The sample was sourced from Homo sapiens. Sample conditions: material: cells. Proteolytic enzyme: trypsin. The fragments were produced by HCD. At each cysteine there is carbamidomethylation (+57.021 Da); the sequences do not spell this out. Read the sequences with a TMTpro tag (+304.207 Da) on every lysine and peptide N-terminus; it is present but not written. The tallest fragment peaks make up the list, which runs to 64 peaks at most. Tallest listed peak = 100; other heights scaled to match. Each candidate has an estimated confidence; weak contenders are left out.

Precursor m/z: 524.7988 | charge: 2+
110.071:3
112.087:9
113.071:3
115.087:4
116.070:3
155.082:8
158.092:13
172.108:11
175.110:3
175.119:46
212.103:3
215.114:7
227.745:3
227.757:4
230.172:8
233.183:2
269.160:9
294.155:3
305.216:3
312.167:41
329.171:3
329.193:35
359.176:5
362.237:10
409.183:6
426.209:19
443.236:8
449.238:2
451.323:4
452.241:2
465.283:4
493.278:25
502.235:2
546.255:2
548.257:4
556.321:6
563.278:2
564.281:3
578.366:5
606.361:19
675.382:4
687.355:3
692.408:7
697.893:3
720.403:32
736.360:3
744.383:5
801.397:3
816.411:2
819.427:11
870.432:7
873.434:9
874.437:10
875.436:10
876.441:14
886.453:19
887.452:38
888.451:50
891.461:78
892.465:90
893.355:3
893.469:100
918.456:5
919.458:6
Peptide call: GMLNPGR [firm]
PTMs: only the fixed ones | Monoisotopic mass: 1047.5820 Da | Precursor mass error: +1.0 ppm | Cleavages seen: 5 of 6 | Observed mass: 1047.583 Da | Order taken from the database: P5-G6
Labelled peaks: 112.087 imm. R-NH3, 158.092 y1-NH3, 175.119 y1, 215.114 y2-NH3, 305.216 whole tag, 312.167 y3-NH3, 329.193 y3, 359.176 internal MLN, 362.237 b1, 426.209 y4-NH3, 443.236 y4, 465.283 a2, 493.278 b2, 556.321 y5, 578.366 a3, 606.361 b3, 687.355 y6, 692.408 a4, 720.403 b4